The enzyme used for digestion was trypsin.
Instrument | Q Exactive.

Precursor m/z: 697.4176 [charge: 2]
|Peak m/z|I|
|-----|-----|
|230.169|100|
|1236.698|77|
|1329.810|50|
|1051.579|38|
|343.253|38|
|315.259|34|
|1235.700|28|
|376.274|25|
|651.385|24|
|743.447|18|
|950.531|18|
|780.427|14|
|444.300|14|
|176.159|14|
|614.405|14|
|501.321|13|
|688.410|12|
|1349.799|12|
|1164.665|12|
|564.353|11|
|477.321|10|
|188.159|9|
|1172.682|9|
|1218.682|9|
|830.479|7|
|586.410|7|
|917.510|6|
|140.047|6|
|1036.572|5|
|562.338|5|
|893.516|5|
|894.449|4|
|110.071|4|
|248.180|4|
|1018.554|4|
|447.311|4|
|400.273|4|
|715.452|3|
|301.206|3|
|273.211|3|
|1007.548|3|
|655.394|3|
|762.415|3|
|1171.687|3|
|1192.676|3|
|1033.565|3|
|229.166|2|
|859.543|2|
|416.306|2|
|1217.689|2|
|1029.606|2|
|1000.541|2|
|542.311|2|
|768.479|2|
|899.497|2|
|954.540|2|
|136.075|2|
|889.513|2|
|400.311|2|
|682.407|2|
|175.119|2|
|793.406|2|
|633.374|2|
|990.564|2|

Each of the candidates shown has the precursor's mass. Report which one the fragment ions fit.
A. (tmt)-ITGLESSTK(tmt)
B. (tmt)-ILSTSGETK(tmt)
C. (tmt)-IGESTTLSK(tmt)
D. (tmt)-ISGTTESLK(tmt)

Result: A, (tmt)-ITGLESSTK(tmt). b and y ions matched: 16 for A, 6 for B, 5 for C and 4 for D.

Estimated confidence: 99%
Labelled peaks:
* 376.274 = y1
* 477.321 = y2
* 564.353 = y3
* 651.385 = y4
* 780.427 = y5
* 893.516 = y6
* 950.531 = y7
* 1051.579 = y8
* 343.253 = b1
* 444.300 = b2
* 501.321 = b3
* 614.405 = b4
* 743.447 = b5
* 830.479 = b6
* 917.510 = b7
* 1018.554 = b8
* 633.374 = y4-H2O
* 762.415 = y5-H2O
* 1033.565 = y8-H2O
* 899.497 = b7-H2O
* 1000.541 = b8-H2O
* 315.259 = a1
* 416.306 = a2
* 586.410 = a4
* 715.452 = a5
* 889.513 = a7
* 990.564 = a8
* 688.410 = prec-H2O²⁺
* 230.169 = tag ion